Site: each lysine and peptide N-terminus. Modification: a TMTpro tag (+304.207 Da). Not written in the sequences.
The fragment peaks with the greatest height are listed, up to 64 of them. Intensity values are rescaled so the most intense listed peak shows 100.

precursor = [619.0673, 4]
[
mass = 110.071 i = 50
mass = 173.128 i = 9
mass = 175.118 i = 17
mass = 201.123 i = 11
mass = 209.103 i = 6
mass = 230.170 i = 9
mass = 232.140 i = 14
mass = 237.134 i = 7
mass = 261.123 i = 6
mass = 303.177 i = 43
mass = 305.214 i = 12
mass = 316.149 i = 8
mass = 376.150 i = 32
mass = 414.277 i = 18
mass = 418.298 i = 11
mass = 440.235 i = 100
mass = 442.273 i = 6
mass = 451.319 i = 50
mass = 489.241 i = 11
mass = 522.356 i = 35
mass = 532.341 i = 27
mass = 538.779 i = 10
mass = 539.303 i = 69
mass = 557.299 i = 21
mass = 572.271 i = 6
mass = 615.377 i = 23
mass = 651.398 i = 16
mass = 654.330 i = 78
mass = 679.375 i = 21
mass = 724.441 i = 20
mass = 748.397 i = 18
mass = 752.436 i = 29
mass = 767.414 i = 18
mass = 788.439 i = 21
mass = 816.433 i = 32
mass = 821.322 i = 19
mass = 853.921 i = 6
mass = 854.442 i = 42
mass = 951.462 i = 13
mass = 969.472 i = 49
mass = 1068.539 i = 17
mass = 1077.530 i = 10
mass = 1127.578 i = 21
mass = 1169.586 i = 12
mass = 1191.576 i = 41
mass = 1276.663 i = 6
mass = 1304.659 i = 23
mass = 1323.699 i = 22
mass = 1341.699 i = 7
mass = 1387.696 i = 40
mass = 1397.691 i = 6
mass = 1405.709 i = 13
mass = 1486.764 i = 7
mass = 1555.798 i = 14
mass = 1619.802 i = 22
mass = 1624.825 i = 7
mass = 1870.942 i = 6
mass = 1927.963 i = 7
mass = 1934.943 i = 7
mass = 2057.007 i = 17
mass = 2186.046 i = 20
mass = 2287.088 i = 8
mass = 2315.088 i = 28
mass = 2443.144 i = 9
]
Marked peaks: 175.118 y1, 232.140 y2, 303.177 y3, 440.235 y4, 539.303 y5, 654.330 y6, 767.414 y7, 854.442 y8, 969.472 y9, 1068.539 y10, 1169.586 y11, 1397.691 y13, 418.298 b1, 532.341 b2, 679.375 b3, 816.433 b4, 538.779 b6²⁺, 1191.576 b7, 1304.659 b8, 1405.709 b9, 1619.802 b11, 853.921 b12²⁺, 1934.943 b14, 951.462 y9-H2O, 615.377 b3-CH4SO, 752.436 b4-CH4SO, 1127.578 b7-CH4SO, 1387.696 b9-H2O, 1486.764 b10-H2O, 1555.798 b11-CH4SO, 1870.942 b14-CH4SO, 1077.530 b16-NH3²⁺, 788.439 a4, 1276.663 a8, 173.128 int TV-CO, 201.123 int TV, 209.103 int HA, 237.134 int VH, 261.123 int PY, 316.149 int TVD, 376.150 int PYD, 110.071 imm. H, 305.214 whole tag
Shortlist:
- LNM[+15.9949]HPYDLTVDSLDVHAGR: confident
Modified residues: oxidation on M3
Theoretical neutral mass: 2472.2392 Da
Precursor error: +0.4 ppm
Matched intensity: 74%

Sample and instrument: In terms of species, the sample is from Mus musculus. Experimental condition: strain: C57BL/6J; genotype: wild type; mixed in run: ages 6, 15, 24 and 30 months. Digest: trypsin. Acquisition instrument: Orbitrap Fusion Lumos.